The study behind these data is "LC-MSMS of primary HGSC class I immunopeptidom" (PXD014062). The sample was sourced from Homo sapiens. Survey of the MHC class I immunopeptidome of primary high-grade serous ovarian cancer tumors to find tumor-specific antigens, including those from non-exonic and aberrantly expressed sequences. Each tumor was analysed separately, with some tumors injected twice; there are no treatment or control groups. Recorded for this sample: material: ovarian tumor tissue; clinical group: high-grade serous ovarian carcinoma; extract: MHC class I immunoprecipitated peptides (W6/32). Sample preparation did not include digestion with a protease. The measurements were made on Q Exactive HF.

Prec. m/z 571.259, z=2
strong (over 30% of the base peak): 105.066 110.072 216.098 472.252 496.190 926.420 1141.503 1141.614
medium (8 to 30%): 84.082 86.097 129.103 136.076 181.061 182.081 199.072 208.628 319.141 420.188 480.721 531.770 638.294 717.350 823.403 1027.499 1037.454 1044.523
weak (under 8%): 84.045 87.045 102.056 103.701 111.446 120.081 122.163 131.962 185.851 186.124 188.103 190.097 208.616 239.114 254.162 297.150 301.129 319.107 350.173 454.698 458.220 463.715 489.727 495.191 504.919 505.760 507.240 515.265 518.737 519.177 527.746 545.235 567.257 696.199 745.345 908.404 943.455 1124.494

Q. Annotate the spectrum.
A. 182.08 [y(1) +Y] | 319.14 [y(2) +H] | 420.19 [y(3) +T] | 567.26 [y(4) +F] | 638.29 [y(5) +A] | 823.40 [y(7) +GK] | 926.42 [y(8) +C] | 463.72 [y(8)++] | 527.75 [y(9)++ +Q] | 216.10 [b(2) +SQ] | 319.11 [b(3) +C] | 480.72 [b(9)++] | 301.13 [y(2)-H2O] | 908.40 [y(8)-H2O] | 1037.45 [y(9)-NH3] | 518.74 [y(9)-H2O++] | 199.07 [b(2)-NH3] | 188.10 [a(2)] | 1141.50 [parent] | 84.05 [imm. Q-NH3] | 84.08 [imm. K-NH3] | 110.07 [imm. H] | 120.08 [imm. F] | 136.08 [imm. Y]

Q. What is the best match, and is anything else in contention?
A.
- SQCGKAFTHY, very high, 99%

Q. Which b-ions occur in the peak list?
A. b2, b3 and b9.

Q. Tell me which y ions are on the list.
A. y1, y2, y3, y4, y5, y7, y8 and y9.

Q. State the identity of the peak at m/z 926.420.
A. m/z 926.420: y(8), the last 8 residues (CGKAFTHY), charge 1+.

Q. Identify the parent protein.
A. Zinc finger protein 460 (ZNF460, Q14592), residues 367 to 376.